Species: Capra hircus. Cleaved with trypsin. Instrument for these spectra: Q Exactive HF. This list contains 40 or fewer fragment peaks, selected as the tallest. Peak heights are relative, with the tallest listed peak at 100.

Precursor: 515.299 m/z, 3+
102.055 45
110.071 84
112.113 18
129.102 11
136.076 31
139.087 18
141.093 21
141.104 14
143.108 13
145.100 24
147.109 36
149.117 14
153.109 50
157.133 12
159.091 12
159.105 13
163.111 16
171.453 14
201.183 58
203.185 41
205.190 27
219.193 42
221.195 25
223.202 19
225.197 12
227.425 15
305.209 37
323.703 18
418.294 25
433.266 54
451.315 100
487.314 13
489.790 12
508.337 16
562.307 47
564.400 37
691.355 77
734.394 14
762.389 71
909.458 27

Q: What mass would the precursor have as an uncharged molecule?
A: 1542.875 Da. Working: subtract the proton mass 1.00728 from the m/z, then multiply by 3.

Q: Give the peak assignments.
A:
451.315 → y1
564.400 → y2
433.266 → b1
562.307 → b2
691.355 → b3
762.389 → b4
909.458 → b5
734.394 → a4
102.055 → imm(E)
305.209 → cleaved tag

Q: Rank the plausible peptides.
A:
1. [iTRAQ8plex]-QEEAFALK[iTRAQ8plex]: 99%

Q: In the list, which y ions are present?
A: y1 and y2.